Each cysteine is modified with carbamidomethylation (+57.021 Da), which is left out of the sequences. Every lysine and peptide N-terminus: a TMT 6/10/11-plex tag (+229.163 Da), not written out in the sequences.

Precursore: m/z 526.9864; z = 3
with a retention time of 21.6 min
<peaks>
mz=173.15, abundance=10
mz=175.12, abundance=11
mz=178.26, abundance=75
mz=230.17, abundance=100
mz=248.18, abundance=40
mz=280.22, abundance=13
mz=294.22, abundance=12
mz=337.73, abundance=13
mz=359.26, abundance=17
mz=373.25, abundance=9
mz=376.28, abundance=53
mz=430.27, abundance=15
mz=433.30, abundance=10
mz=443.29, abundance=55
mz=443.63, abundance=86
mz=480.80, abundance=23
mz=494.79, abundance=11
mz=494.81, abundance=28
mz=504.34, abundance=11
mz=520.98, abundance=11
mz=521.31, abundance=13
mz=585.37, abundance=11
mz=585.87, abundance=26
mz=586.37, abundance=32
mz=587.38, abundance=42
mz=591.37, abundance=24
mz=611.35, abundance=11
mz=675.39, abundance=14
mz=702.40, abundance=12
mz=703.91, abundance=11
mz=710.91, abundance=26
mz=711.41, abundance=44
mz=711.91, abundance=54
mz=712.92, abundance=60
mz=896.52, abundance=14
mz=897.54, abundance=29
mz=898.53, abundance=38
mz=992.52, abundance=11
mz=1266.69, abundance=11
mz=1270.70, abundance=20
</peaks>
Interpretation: KSANESQK
Reliability: 0.99
Runners-up: none
Elemental formula: C59[13C]12H122N15[15N]3O21
Mass error: +1.8 ppm
Protein match: AT hook containing transcription factor 1 (Ahctf1, A0A8C2MCJ9)
Protein positions: 2027-2034
Taxon: Cricetulus griseus
Peak assignments:
230.17: tag ion
294.22: b1++
337.73: b2++
373.25: b3++
376.28: y1
430.27: b4++
494.79: b5++
504.34: y2
520.98: p-H2O+++
521.31: p-NH3+++
591.37: y3
702.40: y4-H2O
992.52: y7

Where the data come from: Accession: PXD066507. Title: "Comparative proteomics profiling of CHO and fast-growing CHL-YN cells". Biological source: Cricetulus griseus. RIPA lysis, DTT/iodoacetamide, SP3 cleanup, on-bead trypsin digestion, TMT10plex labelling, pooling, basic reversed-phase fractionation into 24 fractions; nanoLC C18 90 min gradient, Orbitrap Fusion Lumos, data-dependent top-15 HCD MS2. Experimental condition: tmt channels: CHO-K1-IgG cells, CHL-YN-IgG cells, lung tissue (triplicates); fraction: 12. The protease used was trypsin. The mass spectrometer used was Orbitrap Fusion Lumos, with HCD as the fragmentation method.